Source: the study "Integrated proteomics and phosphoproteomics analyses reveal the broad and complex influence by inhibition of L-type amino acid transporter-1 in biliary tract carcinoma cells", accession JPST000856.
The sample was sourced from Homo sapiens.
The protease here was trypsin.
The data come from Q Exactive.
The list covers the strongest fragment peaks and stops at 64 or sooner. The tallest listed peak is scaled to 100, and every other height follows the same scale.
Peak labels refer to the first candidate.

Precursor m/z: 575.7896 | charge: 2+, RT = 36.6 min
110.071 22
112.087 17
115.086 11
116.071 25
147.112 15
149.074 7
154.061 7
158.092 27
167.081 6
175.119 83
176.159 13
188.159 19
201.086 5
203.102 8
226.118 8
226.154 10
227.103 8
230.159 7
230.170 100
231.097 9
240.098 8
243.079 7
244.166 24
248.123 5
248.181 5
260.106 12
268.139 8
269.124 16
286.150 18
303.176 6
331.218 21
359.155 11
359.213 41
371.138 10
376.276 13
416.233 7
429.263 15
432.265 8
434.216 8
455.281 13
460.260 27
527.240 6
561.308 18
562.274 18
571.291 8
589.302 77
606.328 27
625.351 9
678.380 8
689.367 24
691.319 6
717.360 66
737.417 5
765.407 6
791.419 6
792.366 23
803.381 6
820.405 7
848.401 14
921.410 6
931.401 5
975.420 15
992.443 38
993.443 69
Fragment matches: 230.17 is whole tag, 175.12 is y1, 589.30 is b3, 717.36 is b4, 359.21 is b1, 158.09 is y1-NH3, 460.26 is b2, 689.37 is a4, 792.37 is y6, 331.22 is a1, 286.15 is y2-NH3, 562.27 is y4, 561.31 is a3, 112.09 is immonium R-NH3, 848.40 is b5, 260.11 is internal QM, 359.16 is internal TEQ, 231.10 is internal TE, 432.27 is a2, 571.29 is b3-H2O, 434.22 is y3, 203.10 is internal TE-CO, 820.41 is a5, 691.32 is y5, 303.18 is y2
Ranked matches:
- (+229.16)-ETEQMQR [99%]
Mods: a TMT 6/10/11-plex tag on the N-terminus
Molecular formula: C43[13C]4H80N13[15N]O17S
Calculated monoisotopic mass: 1149.5651 Da
Precursor mass error: -0.4 ppm
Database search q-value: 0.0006
Protein match: STE20-like serine/threonine-protein kinase (SLK, Q9H2G2)
Organism: Homo sapiens
Neutral mass: 1149.565 Da
Order not fixed by the main ion series: none